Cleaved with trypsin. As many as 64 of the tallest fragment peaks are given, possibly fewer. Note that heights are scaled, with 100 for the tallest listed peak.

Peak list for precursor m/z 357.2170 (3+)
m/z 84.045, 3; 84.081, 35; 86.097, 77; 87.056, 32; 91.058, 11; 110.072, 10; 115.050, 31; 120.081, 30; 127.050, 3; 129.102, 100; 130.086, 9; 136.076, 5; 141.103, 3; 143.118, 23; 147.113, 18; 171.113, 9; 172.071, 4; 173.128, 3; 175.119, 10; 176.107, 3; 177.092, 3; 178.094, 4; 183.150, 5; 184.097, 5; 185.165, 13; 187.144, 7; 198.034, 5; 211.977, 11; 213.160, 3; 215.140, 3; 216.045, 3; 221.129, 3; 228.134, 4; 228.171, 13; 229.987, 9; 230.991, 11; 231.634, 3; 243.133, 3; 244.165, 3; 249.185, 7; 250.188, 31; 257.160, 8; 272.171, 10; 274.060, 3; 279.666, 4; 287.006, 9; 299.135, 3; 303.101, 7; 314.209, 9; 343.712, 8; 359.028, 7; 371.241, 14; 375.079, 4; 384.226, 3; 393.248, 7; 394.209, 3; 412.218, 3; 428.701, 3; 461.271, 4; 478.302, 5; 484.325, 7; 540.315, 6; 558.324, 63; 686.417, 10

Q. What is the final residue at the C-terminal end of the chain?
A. K (lysine).

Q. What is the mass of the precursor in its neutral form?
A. Neutral mass: 1068.629 Da; formula: (m/z − 1.00728) × 3.

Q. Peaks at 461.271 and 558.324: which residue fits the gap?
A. Observed difference: 97.053. Matching residue: proline (P). Residue mass: 97.053.

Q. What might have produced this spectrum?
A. GGGLVKPGGSLK, very strong

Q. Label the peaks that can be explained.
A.
147.11 → y_1
461.27 → y_5
558.32 → y_6
279.67 → y_6^2
686.42 → y_7
343.71 → y_7^2
393.25 → y_8^2
478.30 → y_10^2
115.05 → b_2
172.07 → b_3
384.23 → b_5
129.10 → y_1-18
130.09 → y_1-17
540.32 → y_6-18
87.06 → a_2
228.13 → internal-GGL
299.14 → internal-PGGS
412.22 → internal-PGGSL
84.08 → imm. K-17
86.10 → imm. L/I